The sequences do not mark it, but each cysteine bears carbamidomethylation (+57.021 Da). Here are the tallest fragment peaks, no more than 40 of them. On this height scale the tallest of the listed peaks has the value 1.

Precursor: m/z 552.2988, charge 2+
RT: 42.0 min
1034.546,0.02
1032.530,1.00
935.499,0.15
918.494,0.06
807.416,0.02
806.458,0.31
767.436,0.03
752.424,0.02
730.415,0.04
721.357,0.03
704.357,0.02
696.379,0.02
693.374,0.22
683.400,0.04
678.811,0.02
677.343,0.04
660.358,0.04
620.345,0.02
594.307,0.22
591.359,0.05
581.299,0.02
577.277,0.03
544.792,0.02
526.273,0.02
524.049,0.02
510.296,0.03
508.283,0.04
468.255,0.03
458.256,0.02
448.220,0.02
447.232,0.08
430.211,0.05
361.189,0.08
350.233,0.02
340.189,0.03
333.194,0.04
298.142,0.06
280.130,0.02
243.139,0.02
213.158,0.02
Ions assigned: 333.19 = y2, 447.23 = y3, 594.31 = y4, 693.37 = y5, 806.46 = y6, 935.50 = y7, 468.26 = y7^2+, 298.14 = b3, 510.30 = b5, 430.21 = y3-NH3, 577.28 = y4-NH3, 280.13 = b3-H2O, 340.19 = internal PEI, 361.19 = internal VFN
Peptide: APEIVFNWK
Estimated probability: 99%
Next best: none
Modified residues: none
Elemental formula: C54H78N12O13
Theoretical neutral mass: 1102.5811 Da
Share of listed intensity explained: 44%
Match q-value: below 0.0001
Measured neutral mass: 1102.583 Da
Order not fixed by the main ion series: A1-P2, W8-K9

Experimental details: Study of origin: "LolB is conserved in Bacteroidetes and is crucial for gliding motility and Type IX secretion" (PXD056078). The analysed material came from Flavobacterium johnsoniae. Protein cleavage by trypsin. Acquired on timsTOF Pro.